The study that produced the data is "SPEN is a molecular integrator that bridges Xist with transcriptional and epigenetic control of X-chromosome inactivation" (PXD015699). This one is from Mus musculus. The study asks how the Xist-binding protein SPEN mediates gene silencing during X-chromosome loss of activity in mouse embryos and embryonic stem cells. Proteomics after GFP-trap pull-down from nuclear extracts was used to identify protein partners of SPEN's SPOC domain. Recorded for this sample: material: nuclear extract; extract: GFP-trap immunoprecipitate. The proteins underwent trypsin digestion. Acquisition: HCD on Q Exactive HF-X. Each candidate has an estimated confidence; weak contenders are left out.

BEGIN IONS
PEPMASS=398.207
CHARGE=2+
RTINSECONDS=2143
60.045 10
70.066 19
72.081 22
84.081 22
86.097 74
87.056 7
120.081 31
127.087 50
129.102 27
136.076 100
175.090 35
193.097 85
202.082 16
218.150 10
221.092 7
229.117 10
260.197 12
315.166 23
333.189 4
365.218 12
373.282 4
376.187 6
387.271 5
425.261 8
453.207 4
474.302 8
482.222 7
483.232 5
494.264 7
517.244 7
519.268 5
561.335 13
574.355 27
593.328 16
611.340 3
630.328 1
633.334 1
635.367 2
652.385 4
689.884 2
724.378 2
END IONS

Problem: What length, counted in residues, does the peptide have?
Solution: Its length is 7 residues.

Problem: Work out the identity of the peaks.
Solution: y2 +AK at 218.150 | y3 +F at 365.218 | y4 +E at 494.264 | y5 +V at 593.328 | y6 +M at 724.378 | y1-H2O at 129.102 | a2 at 175.090 | immonium V at 72.081 | immonium K-NH3 at 84.081 | immonium F at 120.081

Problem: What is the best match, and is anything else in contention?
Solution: AMVEFAK
ID confidence: 99%

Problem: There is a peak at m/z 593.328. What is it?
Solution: It is y5 at m/z 593.328: the last 5 residues (VEFAK), charge 1+.

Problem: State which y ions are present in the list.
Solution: y2, y3, y4, y5 and y6.